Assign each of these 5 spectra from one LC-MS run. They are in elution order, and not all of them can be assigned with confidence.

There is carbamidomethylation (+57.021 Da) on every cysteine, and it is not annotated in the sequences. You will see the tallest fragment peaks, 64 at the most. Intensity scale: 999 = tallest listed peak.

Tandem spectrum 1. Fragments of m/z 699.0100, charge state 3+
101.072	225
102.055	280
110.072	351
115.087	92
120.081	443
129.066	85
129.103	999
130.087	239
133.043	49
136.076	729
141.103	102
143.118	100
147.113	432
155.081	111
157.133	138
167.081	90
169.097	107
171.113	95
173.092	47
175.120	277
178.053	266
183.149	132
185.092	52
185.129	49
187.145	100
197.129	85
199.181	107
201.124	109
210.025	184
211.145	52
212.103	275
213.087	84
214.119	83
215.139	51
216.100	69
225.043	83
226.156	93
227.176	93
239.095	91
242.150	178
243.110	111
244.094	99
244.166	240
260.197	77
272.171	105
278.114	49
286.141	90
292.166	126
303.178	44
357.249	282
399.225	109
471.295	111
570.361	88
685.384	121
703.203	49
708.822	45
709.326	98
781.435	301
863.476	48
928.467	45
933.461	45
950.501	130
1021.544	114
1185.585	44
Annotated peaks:
immonium Q 101.072
immonium E 102.055
immonium F 120.081
y1-18 129.103
y1-17 130.087
immonium Y 136.076
y1 147.113
y2 260.197
b2 292.166
y3 357.249
y4 471.295
y5 570.361
y6 685.384
y8 928.467
Candidates, best first:
#1 YKIQFENNEDQDVNPLK at M+1 - 0.85
Modified residues: none; Formula: C92H140N24O32; Cleavages seen: 8 of 16

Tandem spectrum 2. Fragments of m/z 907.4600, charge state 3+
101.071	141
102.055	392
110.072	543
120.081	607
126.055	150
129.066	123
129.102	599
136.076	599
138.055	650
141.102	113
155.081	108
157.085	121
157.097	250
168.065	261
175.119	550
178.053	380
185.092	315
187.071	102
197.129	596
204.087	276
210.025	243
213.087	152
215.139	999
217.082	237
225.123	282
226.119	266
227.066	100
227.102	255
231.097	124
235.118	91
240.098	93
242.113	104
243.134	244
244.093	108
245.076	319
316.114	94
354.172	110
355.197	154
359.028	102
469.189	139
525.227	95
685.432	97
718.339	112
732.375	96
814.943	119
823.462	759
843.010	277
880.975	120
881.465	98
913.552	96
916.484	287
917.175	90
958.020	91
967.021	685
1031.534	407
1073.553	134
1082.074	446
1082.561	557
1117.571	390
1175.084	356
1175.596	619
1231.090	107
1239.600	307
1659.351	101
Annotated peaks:
a1 102.055
y1 175.119
a2 215.139
b2-18 225.123
b2 243.134
internal-EDA 316.114
b3-18 354.172
b4-18 469.189
y14-17^2+ 814.943
y14^2+ 823.462
y15^2+ 880.975
y16^2+ 916.484
y17-18^2+ 958.020
y17^2+ 967.021
y18^2+ 1031.534
y19-17^2+ 1073.553
y19^2+ 1082.074
y20^2+ 1117.571
y21^2+ 1175.084
y21^2+ isotope 1175.596
y22-17^2+ 1231.090
y22^2+ 1239.600
Candidates, best first:
#1 ELEDATETADAMNREVSSLKNKLR - 0.90
Modified residues: none; Formula: C111H190N34O43S; Cleavages seen: 10 of 23

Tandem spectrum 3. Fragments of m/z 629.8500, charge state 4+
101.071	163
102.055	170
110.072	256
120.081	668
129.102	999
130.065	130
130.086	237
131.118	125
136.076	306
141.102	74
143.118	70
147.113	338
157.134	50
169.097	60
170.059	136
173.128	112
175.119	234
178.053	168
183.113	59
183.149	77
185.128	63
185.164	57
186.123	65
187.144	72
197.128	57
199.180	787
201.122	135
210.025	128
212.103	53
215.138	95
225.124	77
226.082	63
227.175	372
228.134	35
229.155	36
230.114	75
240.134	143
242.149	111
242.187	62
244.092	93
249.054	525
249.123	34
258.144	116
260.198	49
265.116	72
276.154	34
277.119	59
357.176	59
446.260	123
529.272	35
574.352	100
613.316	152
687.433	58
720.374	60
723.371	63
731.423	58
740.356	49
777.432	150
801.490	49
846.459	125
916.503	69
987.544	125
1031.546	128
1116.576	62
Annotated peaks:
immonium Q 101.071
immonium E 102.055
immonium F 120.081
y1-18 129.102
y1-17 130.086
y1 147.113
a2 199.180
b2 227.175
y2-18 258.144
y2 276.154
internal-NEL 357.176
y4 446.260
y5 574.352
y6 687.433
y13-17^2+ 723.371
y7 801.490
y15^2+ 846.459
y8 916.503
y9 987.544
y10 1116.576
Candidates, best first:
#1 LLLQNELKTQAFEADNLKGLEK at M+1 - 0.85
Modified residues: none; Formula: C112H187N29O36; Cleavages seen: 11 of 21

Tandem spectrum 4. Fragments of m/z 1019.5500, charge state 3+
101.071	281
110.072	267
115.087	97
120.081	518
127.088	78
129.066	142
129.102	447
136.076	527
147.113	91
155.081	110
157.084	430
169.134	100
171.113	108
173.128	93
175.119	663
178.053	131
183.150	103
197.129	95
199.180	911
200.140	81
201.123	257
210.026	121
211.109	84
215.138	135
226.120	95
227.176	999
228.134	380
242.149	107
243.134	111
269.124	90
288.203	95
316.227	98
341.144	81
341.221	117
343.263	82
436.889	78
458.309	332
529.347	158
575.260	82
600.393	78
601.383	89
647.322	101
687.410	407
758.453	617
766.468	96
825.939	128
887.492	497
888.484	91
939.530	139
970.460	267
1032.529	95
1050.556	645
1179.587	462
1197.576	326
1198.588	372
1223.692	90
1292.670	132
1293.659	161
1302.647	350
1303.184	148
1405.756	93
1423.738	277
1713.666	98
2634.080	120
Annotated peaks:
immonium Q 101.071
internal-AG 129.066
immonium Y 136.076
internal-GL 171.113
y1 175.119
a2 199.180
internal-VQ-28 200.140
internal-LE-28 215.138
internal-QP 226.120
b2 227.176
internal-VQ 228.134
internal-QL 242.149
internal-LE 243.134
y2 288.203
y4 458.309
y5 529.347
y6 600.393
y7 687.410
y8 758.453
b15^2+ 825.939
y9 887.492
y10-18 1032.529
y10 1050.556
y11 1179.587
y12 1292.670
y13 1405.756
b13 1423.738
Candidates, best first:
#1 LIVQPNTRLEGSDVQLLEYEASAAGLIR at M+1 - 0.80
#2 LIVQPNTRLEGSDVQ[+0.9840]LLEYEASAAGLIR - 0.10

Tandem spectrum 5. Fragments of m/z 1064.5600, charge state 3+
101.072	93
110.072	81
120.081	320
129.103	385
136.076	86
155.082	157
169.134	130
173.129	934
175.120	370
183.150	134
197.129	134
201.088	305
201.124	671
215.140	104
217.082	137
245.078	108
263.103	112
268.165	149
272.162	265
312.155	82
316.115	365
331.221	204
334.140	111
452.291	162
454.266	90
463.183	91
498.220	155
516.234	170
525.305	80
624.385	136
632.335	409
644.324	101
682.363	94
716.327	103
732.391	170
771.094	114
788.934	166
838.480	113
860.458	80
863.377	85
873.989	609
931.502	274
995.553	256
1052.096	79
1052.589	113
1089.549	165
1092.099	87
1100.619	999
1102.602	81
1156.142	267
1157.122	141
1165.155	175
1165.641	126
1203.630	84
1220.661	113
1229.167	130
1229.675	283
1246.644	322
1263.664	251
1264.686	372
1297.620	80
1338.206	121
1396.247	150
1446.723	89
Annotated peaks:
immonium Q 101.072
immonium F 120.081
internal-VP-28 169.134
a2 173.129
y1 175.120
internal-VP 197.129
internal-AE 201.088
b2 201.124
internal-IT 215.140
internal-ED-28 217.082
internal-ED 245.078
internal-DF 263.103
b3 272.162
internal-AED 316.115
y2 331.221
internal-DFA 334.140
internal-PIKD 454.266
internal-AEDF 463.183
b5-18 498.220
b5 516.234
internal-PIKDA 525.305
y10^2+ 632.335
b7-18 716.327
y12^2+ 732.391
y13^2+ 788.934
y14^2+ 838.480
b8 863.377
y15^2+ 873.989
y16^2+ 931.502
y17^2+ 995.553
y18^2+ 1052.096
y18^2+ isotope 1052.589
y19-17^2+ 1092.099
y19^2+ 1100.619
y20-17^2+ 1156.142
y21-17^2+ 1220.661
y21^2+ 1229.167
y21^2+ isotope 1229.675
y10-17 1246.644
y10 1263.664
y22^2+ 1264.686
y23^2+ 1338.206
Candidates, best first:
#1 SLAEDFAEQPIKDAVITVPVFFNQAERR at M+1 - 0.90
Modified residues: none; Formula: C144H224N38O44; Cleavages seen: 17 of 27

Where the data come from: Organism(s): Homo sapiens. Sample conditions: material: peripheral blood mononuclear cells; treatment: inflammatory stimulation plus dexamethasone; extract: cytoplasmic proteins. The digestion used trypsin. Method used for fragmentation: HCD.